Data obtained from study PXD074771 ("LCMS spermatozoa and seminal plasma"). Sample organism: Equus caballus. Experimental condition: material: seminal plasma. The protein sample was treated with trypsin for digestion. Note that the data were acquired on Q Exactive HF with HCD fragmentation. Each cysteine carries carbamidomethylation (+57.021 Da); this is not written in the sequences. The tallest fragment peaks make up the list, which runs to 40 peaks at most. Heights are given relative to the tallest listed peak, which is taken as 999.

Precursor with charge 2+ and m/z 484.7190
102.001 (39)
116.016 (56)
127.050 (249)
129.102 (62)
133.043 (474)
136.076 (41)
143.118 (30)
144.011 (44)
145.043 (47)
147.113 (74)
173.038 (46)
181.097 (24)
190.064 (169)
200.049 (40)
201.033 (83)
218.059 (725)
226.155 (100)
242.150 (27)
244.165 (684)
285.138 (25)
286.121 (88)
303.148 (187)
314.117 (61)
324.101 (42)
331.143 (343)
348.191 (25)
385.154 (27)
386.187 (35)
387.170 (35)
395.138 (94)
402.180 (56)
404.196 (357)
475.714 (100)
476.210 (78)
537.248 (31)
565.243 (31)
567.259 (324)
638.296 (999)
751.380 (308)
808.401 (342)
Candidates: {"CGIAYCPK": "99%"}
Calculated mass: 967.4256 Da | Bond coverage: 7 of 7 | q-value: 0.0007 | Termini: one end was not made by the enzyme | Stretches of unproven order: none
Peak annotations:
638.296 → y5
218.059 → b2
244.165 → y2
133.043 → a1
404.196 → y3
331.143 → b3
808.401 → y7
567.259 → y4
751.380 → y6
303.148 → a3
190.064 → a2
226.155 → y2-H2O
475.714 → parent-H2O^2
395.138 → AYC internal
476.210 → parent-NH3^2
147.113 → y1
129.102 → y1-H2O
402.180 → b4
324.101 → YC internal
136.076 → immonium Y
200.049 → b2-H2O
386.187 → y3-H2O
387.170 → y3-NH3
565.243 → b5
537.248 → a5
242.150 → GIA internal
348.191 → IAY internal